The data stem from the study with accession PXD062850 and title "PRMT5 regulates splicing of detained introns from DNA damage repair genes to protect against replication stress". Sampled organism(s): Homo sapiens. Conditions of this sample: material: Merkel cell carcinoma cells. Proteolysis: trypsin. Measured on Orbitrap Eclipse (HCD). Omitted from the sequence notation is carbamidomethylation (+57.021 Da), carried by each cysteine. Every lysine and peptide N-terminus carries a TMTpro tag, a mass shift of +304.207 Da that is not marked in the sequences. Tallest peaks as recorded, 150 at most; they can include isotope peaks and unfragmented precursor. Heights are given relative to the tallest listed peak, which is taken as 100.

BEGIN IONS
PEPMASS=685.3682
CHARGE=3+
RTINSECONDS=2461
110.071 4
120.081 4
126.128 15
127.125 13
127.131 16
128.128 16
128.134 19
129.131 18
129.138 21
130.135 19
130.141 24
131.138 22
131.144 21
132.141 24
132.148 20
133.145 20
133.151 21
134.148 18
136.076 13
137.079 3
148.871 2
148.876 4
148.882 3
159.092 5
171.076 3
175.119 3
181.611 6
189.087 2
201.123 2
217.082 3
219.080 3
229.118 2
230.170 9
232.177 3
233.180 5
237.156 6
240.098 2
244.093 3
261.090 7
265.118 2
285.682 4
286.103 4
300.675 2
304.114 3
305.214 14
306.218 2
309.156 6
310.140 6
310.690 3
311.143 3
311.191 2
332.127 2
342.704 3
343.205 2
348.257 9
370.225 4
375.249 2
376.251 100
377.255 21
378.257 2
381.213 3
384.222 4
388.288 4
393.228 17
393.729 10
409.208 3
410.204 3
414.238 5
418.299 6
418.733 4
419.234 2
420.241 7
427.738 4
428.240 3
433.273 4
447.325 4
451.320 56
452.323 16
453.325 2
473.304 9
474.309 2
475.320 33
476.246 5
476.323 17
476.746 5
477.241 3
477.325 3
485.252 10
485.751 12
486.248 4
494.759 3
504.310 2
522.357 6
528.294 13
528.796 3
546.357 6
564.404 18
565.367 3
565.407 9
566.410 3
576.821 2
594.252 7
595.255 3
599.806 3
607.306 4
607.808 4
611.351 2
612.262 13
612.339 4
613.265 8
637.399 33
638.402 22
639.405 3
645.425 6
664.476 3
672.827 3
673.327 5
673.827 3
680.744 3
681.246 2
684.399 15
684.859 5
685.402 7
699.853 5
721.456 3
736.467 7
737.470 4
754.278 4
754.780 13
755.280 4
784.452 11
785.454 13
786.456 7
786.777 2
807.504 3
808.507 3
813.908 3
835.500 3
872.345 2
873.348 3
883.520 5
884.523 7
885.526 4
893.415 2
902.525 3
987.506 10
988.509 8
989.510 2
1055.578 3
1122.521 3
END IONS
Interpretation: APPNTSDMEAVWK
ID confidence: 99%
Other candidates: -
Modifications: only the fixed ones
Formula: C79[13C]14H146N18[15N]4O27S
Calculated mass: 2053.0800 Da
Error: +1.4 ppm
Explained intensity: 57%
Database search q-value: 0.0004
From protein: Vesicle-associated membrane protein-associated protein A (VAPA, Q9P0L0)
Fragment ions:
- y1, 451.320
- y2, 637.399
- y3, 736.467
- y4, 807.504
- b1, 376.251
- b2, 473.304
- b5, 785.454
- b7, 987.506
- y2-NH3++, 310.690
- a1, 348.257
- internal TSD-H2O, 286.103
- internal TSD, 304.114
- internal PPN, 309.156
- internal MEA, 332.127
- internal PPNT, 410.204
- internal PPNTSD, 612.262
- immonium W, 159.092
- tag ion, 305.214
- reporter, 126.128
- reporter, 127.125
- reporter, 127.131
- reporter, 128.128
- reporter, 128.134
- reporter, 129.131
- reporter, 129.138
- reporter, 130.135
- reporter, 130.141
- reporter, 131.138
- reporter, 131.144
- reporter, 132.141
- reporter, 132.148
- reporter, 133.145
- reporter, 133.151
- reporter, 134.148
- tag ion 13C, 306.218
- y2-NH3++ 13C, 311.191
- b1 13C, 377.255
- b1 13C2, 378.257
- y1 13C, 452.323
- y1 13C2, 453.325
- b2 13C, 474.309
- internal PPNTSD 13C, 613.265
- y2 13C, 638.402
- y2 13C2, 639.405
- y3 13C, 737.470
- b5 13C, 786.456
- b7 13C, 988.509
- b7 13C2, 989.510